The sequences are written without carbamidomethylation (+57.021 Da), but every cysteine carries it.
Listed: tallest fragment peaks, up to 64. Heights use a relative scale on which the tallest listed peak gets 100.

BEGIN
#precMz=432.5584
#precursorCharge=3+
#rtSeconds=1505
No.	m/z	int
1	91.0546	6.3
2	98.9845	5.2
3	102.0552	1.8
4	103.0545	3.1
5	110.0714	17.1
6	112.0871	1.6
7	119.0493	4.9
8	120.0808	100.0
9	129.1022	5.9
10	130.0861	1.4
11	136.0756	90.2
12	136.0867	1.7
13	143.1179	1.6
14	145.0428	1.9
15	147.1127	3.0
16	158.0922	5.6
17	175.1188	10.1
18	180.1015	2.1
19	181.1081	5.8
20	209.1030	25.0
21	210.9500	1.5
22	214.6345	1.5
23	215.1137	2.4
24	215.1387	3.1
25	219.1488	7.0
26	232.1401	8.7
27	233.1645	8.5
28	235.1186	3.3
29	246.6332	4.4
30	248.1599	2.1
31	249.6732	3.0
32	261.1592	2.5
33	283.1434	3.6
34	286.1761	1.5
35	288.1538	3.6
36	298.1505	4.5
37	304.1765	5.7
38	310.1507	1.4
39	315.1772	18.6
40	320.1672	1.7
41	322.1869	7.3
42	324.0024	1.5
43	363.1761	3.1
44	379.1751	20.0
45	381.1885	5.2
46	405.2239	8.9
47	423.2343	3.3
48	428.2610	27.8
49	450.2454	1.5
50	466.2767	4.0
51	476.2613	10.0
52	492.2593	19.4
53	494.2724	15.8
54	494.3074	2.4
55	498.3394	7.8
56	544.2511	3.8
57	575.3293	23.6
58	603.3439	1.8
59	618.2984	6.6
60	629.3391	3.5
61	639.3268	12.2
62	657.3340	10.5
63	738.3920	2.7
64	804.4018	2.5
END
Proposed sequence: HAITAYFIM[+15.9949]GR - very high
Modified residues: oxidation on M9
Chemical formula: C59H90N16O15S
Measured neutral mass: 1294.653 Da
Order not fixed by the main ion series: H1-A2
Annotated peaks: [(175.1188, "y(1) +R"), (232.1401, "y(2) +G"), (379.1751, "y(3) +M[+15.9949]"), (492.2593, "y(4) +I"), (246.6332, "y(4)++"), (639.3268, "y(5) +F"), (320.1672, "y(5)++"), (209.1030, "b(2) +HA"), (322.1869, "b(3) +I"), (423.2343, "b(4) +T"), (494.2724, "b(5) +A"), (657.3340, "b(6) +Y"), (804.4018, "b(7) +F"), (158.0922, "y(1)-NH3"), (215.1137, "y(2)-NH3"), (315.1772, "y(3)-CH4SO"), (428.2610, "y(4)-CH4SO"), (214.6345, "y(4)-CH4SO++"), (575.3293, "y(5)-CH4SO"), (738.3920, "y(6)-CH4SO"), (304.1765, "b(3)-H2O"), (405.2239, "b(4)-H2O"), (476.2613, "b(5)-H2O"), (450.2454, "b(8)-H2O++"), (181.1081, "a(2)"), (466.2767, "a(5)"), (629.3391, "a(6)"), (215.1387, "internal-IT"), (233.1645, "internal-FI-CO"), (261.1592, "internal-FI"), (286.1761, "internal-AIT"), (110.0714, "immonium H"), (112.0871, "immonium R-NH3"), (120.0808, "immonium F"), (136.0756, "immonium Y")]

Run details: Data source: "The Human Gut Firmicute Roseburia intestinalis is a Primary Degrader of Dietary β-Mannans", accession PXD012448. This sample is of Roseburia intestinalis L1-82 origin. Conditions of this sample: strain: L1-82; genome: PRJNA30005; medium: YCFA with 0.5% glucose; time: mid-exponential phase. enzyme=trypsin. Instrument: Q Exactive, HCD.